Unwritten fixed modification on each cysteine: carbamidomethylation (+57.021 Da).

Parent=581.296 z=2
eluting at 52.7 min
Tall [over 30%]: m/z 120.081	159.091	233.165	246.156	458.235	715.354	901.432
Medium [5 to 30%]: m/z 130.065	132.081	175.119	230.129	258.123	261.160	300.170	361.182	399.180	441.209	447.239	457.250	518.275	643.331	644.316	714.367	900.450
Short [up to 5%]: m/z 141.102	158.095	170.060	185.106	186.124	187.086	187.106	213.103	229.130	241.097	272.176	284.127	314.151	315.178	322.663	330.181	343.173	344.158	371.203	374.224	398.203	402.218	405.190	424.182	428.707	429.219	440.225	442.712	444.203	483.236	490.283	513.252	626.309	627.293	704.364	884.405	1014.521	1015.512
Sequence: FLWAWPN[+0.9840]AR [50%] / FIWAWPN[+0.9840]AR [50%]
I/L variants: identical fragment masses.
Measured neutral mass: 1160.577 Da
Fragment assignments for the first candidate: [(120.081, "imm F"), (158.095, "y1-17"), (159.091, "imm W"), (175.119, "y1"), (229.130, "y2-17"), (230.129, "int. WA-28"), (233.165, "a2"), (246.156, "y2"), (258.123, "int. WA"), (261.160, "b2"), (272.176, "int. LW-28"), (300.170, "int. LW"), (314.151, "y5-17^2+"), (322.663, "y5^2+"), (343.173, "y3-18"), (344.158, "y3-17"), (361.182, "y3"), (440.225, "y4-18"), (441.209, "y4-17"), (442.712, "y7-17^2+"), (444.203, "int. WAW"), (447.239, "b3"), (458.235, "y4"), (490.283, "a4"), (518.275, "b4"), (627.293, "y5-17"), (644.316, "y5"), (704.364, "b5"), (715.354, "y6"), (884.405, "y7-17"), (901.432, "y7"), (1014.521, "y8")]

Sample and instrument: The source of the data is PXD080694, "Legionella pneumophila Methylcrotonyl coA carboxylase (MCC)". Species listed for the study: Legionella pneumophila subsp. pneumophila and Legionella pneumophila subsp. pneumophila str. Philadelphia 1. Sample details: strain: Philadelphia 1 (ATCC 33152); extract: StrepXT affinity purification, SDS-PAGE gel band. Digested with trypsin. Instrument | Orbitrap Exploris 240.